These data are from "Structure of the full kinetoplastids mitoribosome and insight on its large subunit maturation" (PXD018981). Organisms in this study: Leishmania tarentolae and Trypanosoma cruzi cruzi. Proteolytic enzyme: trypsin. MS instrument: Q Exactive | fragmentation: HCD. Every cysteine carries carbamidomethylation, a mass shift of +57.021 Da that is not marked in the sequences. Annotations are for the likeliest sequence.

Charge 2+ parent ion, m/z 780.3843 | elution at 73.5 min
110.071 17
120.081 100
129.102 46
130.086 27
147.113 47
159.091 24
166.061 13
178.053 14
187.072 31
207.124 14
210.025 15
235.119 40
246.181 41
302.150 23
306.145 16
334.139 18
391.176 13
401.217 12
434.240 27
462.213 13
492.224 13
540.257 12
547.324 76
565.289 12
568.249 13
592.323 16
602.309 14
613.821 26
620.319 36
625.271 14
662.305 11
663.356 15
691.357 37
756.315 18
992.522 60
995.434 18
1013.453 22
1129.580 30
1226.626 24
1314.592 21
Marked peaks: 147.113 (y1 +K) | 246.181 (y2 +V) | 547.324 (y5 +PGF) | 992.522 (y9) | 1129.580 (y10 +H) | 565.289 (y10²⁺) | 1226.626 (y11 +P) | 613.821 (y11²⁺) | 187.072 (b2 +GE) | 334.139 (b3 +F) | 568.249 (b5 +PH) | 625.271 (b6 +G) | 756.315 (b7 +M) | 1013.453 (b9 +KE) | 1314.592 (b12 +PGF) | 129.102 (y1-H2O) | 130.086 (y1-NH3) | 995.434 (b9-H2O) | 306.145 (a3) | 540.257 (a5) | 207.124 (internal PH-CO) | 235.119 (internal PH) | 302.150 (internal PGF) | 401.217 (internal PGFV) | 110.071 (Imm-H) | 120.081 (Imm-F)
Possible identities: {"GEFPHGMKEPGFVK": "very strong"}
Calculated mass: 1558.7602 Da | Cleavages seen: 9 of 13 | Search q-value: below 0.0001 | Measured neutral mass: 1558.754 Da | Order not fixed by the main ion series: G1-E2, K8-E9, P10-F12